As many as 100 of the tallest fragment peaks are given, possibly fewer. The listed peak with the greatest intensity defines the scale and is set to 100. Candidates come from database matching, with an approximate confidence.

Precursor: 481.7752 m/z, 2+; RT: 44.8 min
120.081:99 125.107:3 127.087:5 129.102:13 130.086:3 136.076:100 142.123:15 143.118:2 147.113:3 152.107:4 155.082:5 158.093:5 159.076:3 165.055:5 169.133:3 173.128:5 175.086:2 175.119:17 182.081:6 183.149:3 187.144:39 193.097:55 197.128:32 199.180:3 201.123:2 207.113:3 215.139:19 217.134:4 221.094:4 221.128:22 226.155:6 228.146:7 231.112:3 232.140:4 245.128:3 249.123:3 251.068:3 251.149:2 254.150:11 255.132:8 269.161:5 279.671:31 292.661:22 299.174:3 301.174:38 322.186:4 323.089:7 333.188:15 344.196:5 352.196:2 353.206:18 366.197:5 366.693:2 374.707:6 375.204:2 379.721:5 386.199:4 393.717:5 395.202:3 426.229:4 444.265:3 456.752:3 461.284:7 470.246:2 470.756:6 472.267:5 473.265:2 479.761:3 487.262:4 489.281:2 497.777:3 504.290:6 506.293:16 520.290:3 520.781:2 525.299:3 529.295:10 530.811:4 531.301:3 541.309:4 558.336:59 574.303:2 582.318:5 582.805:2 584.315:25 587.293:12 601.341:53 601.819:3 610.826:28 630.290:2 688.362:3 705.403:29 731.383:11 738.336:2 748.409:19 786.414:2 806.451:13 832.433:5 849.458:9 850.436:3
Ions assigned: 175.119 = y1, 232.140 = y2, 333.188 = y3, 504.290 = y4, 601.341 = y5, 301.174 = y5++, 748.409 = y6, 374.707 = y6++, 849.458 = y7, 215.139 = b2, 158.093 = y1-NH3, 487.262 = y4-NH3, 584.315 = y5-NH3, 292.661 = y5-NH3++, 731.383 = y6-NH3, 366.197 = y6-NH3++, 832.433 = y7-NH3, 197.128 = b2-H2O, 344.196 = b3-H2O, 187.144 = a2, 473.265 = prec-NH3++, 159.076 = internal TG, 217.134 = internal FP-CO, 221.128 = internal TF-CO, 231.112 = internal TF-H2O, 245.128 = internal FP, 249.123 = internal TF, 269.161 = internal PK(+43.01), 120.081 = imm. F
Matches:
  ITFPK(+43.01)TGR (confidence 90%)
PTMs: carbamylation on K5
Mass error: +1.4 ppm
Bond coverage: 7 of 7
Protein's organism: Salpingoeca rosetta
Observed mass: 961.536 Da
Order not shown by the fragments: none

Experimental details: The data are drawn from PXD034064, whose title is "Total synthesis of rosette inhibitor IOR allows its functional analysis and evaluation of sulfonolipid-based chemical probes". The study examines the function and protein binding partners of the bacterial sulfonolipid IOR-1A, an inhibitor of rosette formation in the choanoflagellate Salpingoeca rosetta. Synthetic photoaffinity IOR probes were applied to live cells or lysates of S. rosetta and of the bacteria Algoriphagus machipongonensis and Echinicola pacifica. After UV crosslinking, probe-bound proteins were enriched and identified by chemical proteomics. The enzyme used for digestion was trypsin.